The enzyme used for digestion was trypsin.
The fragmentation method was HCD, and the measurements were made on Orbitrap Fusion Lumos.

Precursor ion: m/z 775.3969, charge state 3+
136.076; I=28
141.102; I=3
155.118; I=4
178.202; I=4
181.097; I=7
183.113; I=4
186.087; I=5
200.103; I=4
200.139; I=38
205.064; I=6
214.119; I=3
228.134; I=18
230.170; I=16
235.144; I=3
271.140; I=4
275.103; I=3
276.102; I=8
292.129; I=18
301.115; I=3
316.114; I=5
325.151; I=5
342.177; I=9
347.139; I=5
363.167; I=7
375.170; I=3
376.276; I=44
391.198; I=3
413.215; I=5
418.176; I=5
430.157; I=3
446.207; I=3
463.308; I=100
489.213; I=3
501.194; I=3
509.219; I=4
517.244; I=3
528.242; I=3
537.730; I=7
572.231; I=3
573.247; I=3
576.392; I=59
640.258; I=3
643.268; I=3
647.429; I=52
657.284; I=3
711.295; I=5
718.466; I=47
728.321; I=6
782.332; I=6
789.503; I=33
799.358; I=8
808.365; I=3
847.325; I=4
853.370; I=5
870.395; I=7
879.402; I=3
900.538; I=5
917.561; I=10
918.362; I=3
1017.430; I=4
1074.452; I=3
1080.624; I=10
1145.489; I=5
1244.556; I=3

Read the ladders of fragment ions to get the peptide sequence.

A precursor at m/z 775.3969 with charge 3+ means a neutral mass of 2323.169 Da.

y fragments, read from the C-terminus, starting with one water and one proton (19.018):
y1 376.276: +357.258 = K(+229.16)
y2 463.308: +87.032 = S
y3 576.392: +113.084 = L/I
y4 647.429: +71.037 = A
y5 718.466: +71.037 = A
y6 789.503: +71.037 = A
y7 917.561: +128.058 = Q
y8 1080.624: +163.063 = Y
Mass difference, last y ion to MH+: 1243.55 = an open gap

The b ladder begins at 1.007 (a proton) and is read from the N-terminus:
b2 228.134: +227.127 = a mass that would fit A + R, or L/I + N, or Q + V
b3 342.177: +114.043 = N
b4 413.215: +71.038 = A
b5 528.242: +115.027 = D
b6 657.284: +129.042 = E
b7 728.321: +71.037 = A
b8 799.358: +71.037 = A
b9 870.395: +71.037 = A
b10 1017.430: +147.035 = M(+15.99)
b11 1074.452: +57.022 = G
b12 1145.489: +71.037 = A
b13 1244.556: +99.067 = V

Sequence with mass gaps: (227.127 Da)NADEAAAM[Oxidation]GAVYQAAALSK[TMT6plex]. Leu and Ile weigh the same, so both are written L.

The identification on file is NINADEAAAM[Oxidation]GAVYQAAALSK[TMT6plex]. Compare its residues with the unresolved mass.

227.127 Da is NI, whose residues add up to 227.127.
The whole peptide comes to 2323.168 Da, against 2323.169 measured.

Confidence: very high
Identified fragments: Imm-Y = 136.076 | int NA = 186.087 | int QA = 200.103 | a2 = 200.139 | int M[Oxidation]G = 205.064 | int AAA = 214.119 | b2 = 228.134 | intact tag = 230.170 | int QAA = 271.140 | int AM[Oxidation]G = 276.102 | int YQ = 292.129 | int NAD = 301.115 | int ADE = 316.114 | b3-17 = 325.151 | b3 = 342.177 | int AAM[Oxidation]G = 347.139 | int YQA = 363.167 | int M[Oxidation]GAV = 375.170 | y1 = 376.276 | int VYQ = 391.198 | b4 = 413.215 | int NADE = 430.157 | y2 = 463.308 | b5 = 528.242 | y3 = 576.392 | b6-17 = 640.258 | y4 = 647.429 | b6 = 657.284 | b7-17 = 711.295 | y5 = 718.466 | b7 = 728.321 | b8-17 = 782.332 | y6 = 789.503 | b8 = 799.358 | b9-17 = 853.370 | b9 = 870.395 | y7-17 = 900.538 | y7 = 917.561 | b10 = 1017.430 | b11 = 1074.452 | y8 = 1080.624 | b12 = 1145.489 | b13 = 1244.556